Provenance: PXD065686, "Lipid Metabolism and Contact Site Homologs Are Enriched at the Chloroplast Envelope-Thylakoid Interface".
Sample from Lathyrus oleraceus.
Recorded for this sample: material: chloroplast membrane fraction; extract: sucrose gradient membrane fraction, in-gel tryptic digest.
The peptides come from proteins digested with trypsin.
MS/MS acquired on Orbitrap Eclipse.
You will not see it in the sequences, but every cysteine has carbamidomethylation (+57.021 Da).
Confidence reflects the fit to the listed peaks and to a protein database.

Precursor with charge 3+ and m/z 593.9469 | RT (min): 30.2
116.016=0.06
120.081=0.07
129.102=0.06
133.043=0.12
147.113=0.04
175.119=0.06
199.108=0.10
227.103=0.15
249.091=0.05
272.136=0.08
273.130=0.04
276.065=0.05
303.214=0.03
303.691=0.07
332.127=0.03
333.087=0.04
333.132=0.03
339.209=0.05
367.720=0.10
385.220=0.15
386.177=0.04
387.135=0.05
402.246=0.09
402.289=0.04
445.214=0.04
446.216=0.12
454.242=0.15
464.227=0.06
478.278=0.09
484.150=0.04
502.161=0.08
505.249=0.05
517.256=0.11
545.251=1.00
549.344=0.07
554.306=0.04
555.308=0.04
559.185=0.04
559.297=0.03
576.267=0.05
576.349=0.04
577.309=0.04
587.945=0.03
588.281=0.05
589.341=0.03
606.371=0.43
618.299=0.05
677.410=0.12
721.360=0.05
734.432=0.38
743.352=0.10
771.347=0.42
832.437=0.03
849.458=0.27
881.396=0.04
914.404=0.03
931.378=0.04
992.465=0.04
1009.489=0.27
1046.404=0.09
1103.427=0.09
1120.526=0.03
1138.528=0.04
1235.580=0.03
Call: RDICPECDGAGFVRK [confident, 99%]
PTMs: only the fixed ones
Formula: C73H118N24O24S2
Theoretical neutral mass: 1778.8192 Da
Organism: Pisum sativum
Order taken from the database: R1-D2, G11-V13
Ions assigned: y1 +K 147.113 | y2 +R 303.214 | y5 +GFV 606.371 | y5^2 303.691 | y6 +A 677.410 | y6^2 339.209 | y7 +G 734.432 | y7^2 367.720 | y8 +D 849.458 | y9 +C 1009.489 | y9^2 505.249 | y10 +E 1138.528 | y11 +P 1235.580 | y11^2 618.299 | b2 +RD 272.136 | b3 +I 385.220 | b4 +C 545.251 | b4^2 273.130 | b6 +PE 771.347 | b6^2 386.177 | b7 +C 931.378 | b8 +D 1046.404 | b9 +G 1103.427 | y1-H2O 129.102 | y5-NH3 589.341 | y8-NH3 832.437 | y9-NH3 992.465 | y10-H2O 1120.526 | a4 517.256 | a6 743.352 | p-H2O^3 587.945 | internal PE-CO 199.108 | internal PE 227.103 | internal CD 276.065 | internal CDG 333.087 | internal CPE 387.135 | internal PECD 502.161 | internal PECDG 559.185 | imm F 120.081 | imm C(cam) 133.043 | p-H2O^3 M+1 588.281